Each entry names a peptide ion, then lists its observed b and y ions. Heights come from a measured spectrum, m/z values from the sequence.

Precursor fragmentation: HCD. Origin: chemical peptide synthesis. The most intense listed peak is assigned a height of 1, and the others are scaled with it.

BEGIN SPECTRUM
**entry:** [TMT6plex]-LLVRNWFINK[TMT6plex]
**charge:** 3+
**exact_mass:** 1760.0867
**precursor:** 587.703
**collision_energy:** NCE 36
Product m/z & rel. int. & ion \\
343.254 & 0.70 & b1 \\
356.258 & 0.40 & b4++ \\
376.276 & 0.90 & y1 \\
413.279 & 0.30 & b5++ \\
456.338 & 0.30 & b2 \\
490.319 & 0.90 & y2 \\
555.407 & 0.20 & b3 \\
579.853 & 0.30 & b7++ \\
603.403 & 1.00 & y3 \\
636.395 & 0.20 & b8++ \\
693.416 & 0.20 & b9++ \\
709.927 & 0.40 & y9++ \\
750.471 & 0.50 & y4 \\
936.550 & 0.20 & y5 \\
1050.593 & 0.20 & y6 \\
END SPECTRUM

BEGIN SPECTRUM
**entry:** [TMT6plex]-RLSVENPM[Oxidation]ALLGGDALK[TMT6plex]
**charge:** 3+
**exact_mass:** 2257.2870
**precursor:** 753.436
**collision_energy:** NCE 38
Product m/z & rel. int. & ion \\
293.697 & 0.01 & b3++ \\
376.276 & 0.63 & y1 \\
386.271 & 0.04 & b1 \\
407.753 & 0.16 & b5++ \\
451.779 & 0.03 & y7++ \\
464.774 & 0.42 & b6++ \\
489.360 & 0.25 & y2 \\
513.301 & 0.60 & b7++ \\
560.397 & 0.50 & y3 \\
586.387 & 0.02 & b3 \\
586.818 & 1.00 & b8++ \\
622.337 & 0.73 & b9++ \\
665.884 & 0.04 & y11++ \\
675.424 & 0.09 & y4 \\
678.879 & 0.21 & b10++ \\
685.456 & 0.03 & b4 \\
732.445 & 0.22 & y5 \\
735.421 & 0.04 & b11++ \\
763.932 & 0.01 & b12++ \\
789.467 & 0.74 & y6 \\
814.498 & 0.08 & b5 \\
849.956 & 0.02 & b14++ \\
902.551 & 0.31 & y7 \\
928.541 & 0.23 & b6 \\
1015.635 & 0.07 & y8 \\
1086.672 & 0.05 & y9 \\
1243.667 & 0.02 & b9 \\
END SPECTRUM

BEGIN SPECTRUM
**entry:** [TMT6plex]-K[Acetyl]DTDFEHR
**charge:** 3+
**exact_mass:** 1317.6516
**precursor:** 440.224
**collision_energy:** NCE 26
Product m/z & rel. int. & ion \\
156.593 & 0.19 & y2++ \\
175.119 & 0.26 & y1 \\
200.642 & 0.04 & b1++ \\
221.114 & 0.02 & y3++ \\
258.155 & 0.09 & b2++ \\
294.648 & 0.65 & y4++ \\
308.679 & 0.18 & b3++ \\
312.178 & 0.78 & y2 \\
352.162 & 0.16 & y5++ \\
366.192 & 0.11 & b4++ \\
400.276 & 0.27 & b1 \\
402.685 & 0.29 & y6++ \\
441.220 & 1.00 & y3 \\
515.303 & 0.66 & b2 \\
572.777 & 0.05 & b7++ \\
588.289 & 0.76 & y4 \\
616.350 & 0.19 & b3 \\
703.316 & 0.31 & y5 \\
731.377 & 0.92 & b4 \\
804.363 & 0.01 & y6 \\
878.446 & 0.12 & b5 \\
919.390 & 0.02 & y7 \\
1007.488 & 0.06 & b6 \\
END SPECTRUM

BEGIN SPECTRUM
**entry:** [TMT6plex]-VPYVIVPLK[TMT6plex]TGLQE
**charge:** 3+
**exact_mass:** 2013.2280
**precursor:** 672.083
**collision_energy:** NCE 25
Product m/z & rel. int. & ion \\
276.119 & 0.14 & y2 \\
329.239 & 0.11 & b1 \\
547.272 & 0.13 & y5 \\
557.837 & 1.00 & y8++ \\
589.355 & 0.10 & b3 \\
607.371 & 0.16 & y9++ \\
688.423 & 0.79 & b4 \\
734.489 & 0.42 & b9++ \\
785.013 & 0.23 & b10++ \\
801.507 & 0.90 & b5 \\
813.523 & 0.10 & b11++ \\
870.065 & 0.30 & b12++ \\
900.576 & 0.46 & b6 \\
1114.667 & 1.00 & y8 \\
END SPECTRUM

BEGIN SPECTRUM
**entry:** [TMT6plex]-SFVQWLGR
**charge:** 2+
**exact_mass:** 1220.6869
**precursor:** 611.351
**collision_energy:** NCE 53
Product m/z & rel. int. & ion \\
175.119 & 0.63 & y1 \\
232.140 & 0.19 & y2 \\
317.202 & 0.81 & b1 \\
330.185 & 0.03 & y5++ \\
345.224 & 0.10 & y3 \\
464.271 & 1.00 & b2 \\
531.304 & 0.06 & y4 \\
563.339 & 0.46 & b3 \\
659.362 & 0.01 & y5 \\
691.398 & 0.20 & b4 \\
758.431 & 0.01 & y6 \\
END SPECTRUM

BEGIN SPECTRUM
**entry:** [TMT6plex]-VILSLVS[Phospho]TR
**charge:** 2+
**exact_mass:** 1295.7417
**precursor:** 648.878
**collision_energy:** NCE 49
Product m/z & rel. int. & ion \\
175.119 & 1.00 & y1 \\
276.167 & 0.21 & y2 \\
328.162 & 0.16 & y5++ \\
329.239 & 1.00 & b1 \\
442.323 & 0.76 & b2 \\
555.407 & 0.52 & b3 \\
642.439 & 0.53 & b4 \\
755.523 & 0.04 & b5 \\
968.518 & 0.05 & y8 \\
END SPECTRUM

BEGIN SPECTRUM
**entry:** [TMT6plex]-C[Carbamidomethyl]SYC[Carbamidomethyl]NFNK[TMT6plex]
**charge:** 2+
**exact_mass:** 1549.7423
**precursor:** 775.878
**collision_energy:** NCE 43
Product m/z & rel. int. & ion \\
376.276 & 0.59 & y1 \\
390.201 & 1.00 & b1 \\
477.233 & 0.66 & b2 \\
490.319 & 0.38 & y2 \\
637.387 & 0.18 & y3 \\
640.296 & 0.28 & b3 \\
751.430 & 0.11 & y4 \\
800.327 & 0.18 & b4 \\
911.461 & 0.08 & y5 \\
914.370 & 0.24 & b5 \\
1061.438 & 0.05 & b6 \\
1074.524 & 0.02 & y6 \\
1161.556 & 0.03 & y7 \\
1175.481 & 0.04 & b7 \\
END SPECTRUM

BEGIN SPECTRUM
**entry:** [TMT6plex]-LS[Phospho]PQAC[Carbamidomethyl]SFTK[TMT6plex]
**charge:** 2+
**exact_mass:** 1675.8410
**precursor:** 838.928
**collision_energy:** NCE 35
Product m/z & rel. int. & ion \\
343.254 & 0.88 & b1 \\
376.276 & 0.73 & y1 \\
477.323 & 0.59 & y2 \\
510.253 & 0.19 & b2 \\
584.305 & 0.06 & y8++ \\
624.392 & 0.30 & y3 \\
711.424 & 0.35 & y4 \\
806.401 & 0.06 & b5 \\
871.455 & 0.38 & y5 \\
942.492 & 0.41 & y6 \\
966.432 & 0.03 & b6 \\
1070.550 & 0.10 & y7 \\
1167.603 & 1.00 & y8 \\
END SPECTRUM

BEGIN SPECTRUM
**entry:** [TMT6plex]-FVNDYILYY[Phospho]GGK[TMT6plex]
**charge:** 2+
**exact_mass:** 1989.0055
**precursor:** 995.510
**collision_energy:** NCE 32
Product m/z & rel. int. & ion \\
376.276 & 0.24 & y1 \\
377.239 & 0.52 & b1 \\
433.297 & 0.14 & y2 \\
476.307 & 0.37 & b2 \\
490.319 & 0.37 & y3 \\
505.251 & 0.01 & y6++ \\
590.350 & 0.19 & b3 \\
705.377 & 1.00 & b4 \\
733.348 & 0.32 & y4 \\
868.440 & 0.40 & b5 \\
896.412 & 0.40 & y5 \\
981.524 & 0.50 & b6 \\
1009.496 & 0.48 & y6 \\
1094.608 & 0.28 & b7 \\
1122.580 & 0.15 & y7 \\
1257.672 & 0.13 & b8 \\
1285.643 & 0.32 & y8 \\
1400.670 & 0.06 & y9 \\
1500.701 & 0.05 & b9 \\
1514.713 & 0.11 & y10 \\
1557.723 & 0.02 & b10 \\
1613.781 & 0.08 & y11 \\
END SPECTRUM

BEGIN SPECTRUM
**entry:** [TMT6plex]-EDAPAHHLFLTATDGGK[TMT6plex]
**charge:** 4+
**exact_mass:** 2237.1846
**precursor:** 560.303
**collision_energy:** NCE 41
Product m/z & rel. int. & ion \\
188.642 & 0.02 & y1++ \\
217.152 & 0.07 & y2++ \\
245.663 & 0.02 & y3++ \\
359.213 & 0.03 & b1 \\
376.276 & 0.39 & y1 \\
425.716 & 0.28 & b6++ \\
433.297 & 0.38 & y2 \\
474.240 & 0.28 & b2 \\
490.319 & 0.79 & y3 \\
494.246 & 1.00 & b7++ \\
545.277 & 0.20 & b3 \\
550.788 & 0.62 & b8++ \\
605.346 & 0.31 & y4 \\
624.322 & 0.31 & b9++ \\
627.334 & 0.01 & y16+++ \\
642.330 & 0.05 & b4 \\
680.864 & 0.04 & b10++ \\
706.393 & 0.07 & y5 \\
713.367 & 0.25 & b5 \\
777.430 & 0.01 & y6 \\
850.426 & 0.43 & b6 \\
987.485 & 0.01 & b7 \\
END SPECTRUM

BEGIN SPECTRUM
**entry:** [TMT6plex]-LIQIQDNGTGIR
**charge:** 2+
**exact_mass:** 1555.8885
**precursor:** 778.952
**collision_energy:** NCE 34
Product m/z & rel. int. & ion \\
175.119 & 0.36 & y1 \\
288.203 & 0.03 & y2 \\
343.254 & 0.82 & b1 \\
345.224 & 0.08 & y3 \\
446.272 & 0.04 & y4 \\
456.338 & 0.44 & b2 \\
503.294 & 0.11 & y5 \\
584.397 & 0.62 & b3 \\
617.337 & 1.00 & y6 \\
697.481 & 0.23 & b4 \\
732.363 & 0.10 & y7 \\
825.540 & 0.13 & b5 \\
860.422 & 0.17 & y8 \\
940.567 & 0.26 & b6 \\
973.506 & 0.20 & y9 \\
1054.609 & 0.05 & b7 \\
1101.565 & 0.28 & y10 \\
1111.631 & 0.03 & b8 \\
1212.679 & 0.03 & b9 \\
1214.649 & 0.41 & y11 \\
1269.700 & 0.06 & b10 \\
END SPECTRUM

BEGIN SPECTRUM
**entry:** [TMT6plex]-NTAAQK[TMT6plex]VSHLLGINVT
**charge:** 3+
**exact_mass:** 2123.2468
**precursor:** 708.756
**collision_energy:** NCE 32
Product m/z & rel. int. & ion \\
110.071 & 0.12 & imm(H) \\
120.066 & 0.04 & y1 \\
219.134 & 0.12 & y2 \\
536.829 & 0.15 & b6++ \\
586.364 & 0.31 & b7++ \\
616.366 & 0.08 & y6 \\
629.880 & 0.50 & b8++ \\
698.409 & 1.00 & b9++ \\
754.951 & 0.73 & b10++ \\
811.493 & 0.54 & b11++ \\
840.004 & 0.58 & b12++ \\
840.504 & 0.50 & y14++ \\
896.546 & 0.31 & b13++ \\
953.567 & 0.38 & b14++ \\
END SPECTRUM

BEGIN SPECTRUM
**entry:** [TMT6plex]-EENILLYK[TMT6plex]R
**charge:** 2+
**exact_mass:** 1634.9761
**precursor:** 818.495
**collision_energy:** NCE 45
Product m/z & rel. int. & ion \\
175.119 & 0.54 & y1 \\
359.213 & 0.50 & b1 \\
488.255 & 0.47 & b2 \\
517.850 & 0.01 & y6++ \\
532.377 & 0.09 & y2 \\
602.298 & 1.00 & b3 \\
695.440 & 0.08 & y3 \\
715.382 & 0.64 & b4 \\
731.440 & 0.01 & b8++ \\
808.524 & 0.11 & y4 \\
828.466 & 0.57 & b5 \\
921.608 & 0.10 & y5 \\
941.551 & 0.23 & b6 \\
1034.692 & 0.04 & y6 \\
1104.614 & 0.06 & b7 \\
1148.735 & 0.09 & y7 \\
1277.778 & 0.09 & y8 \\
END SPECTRUM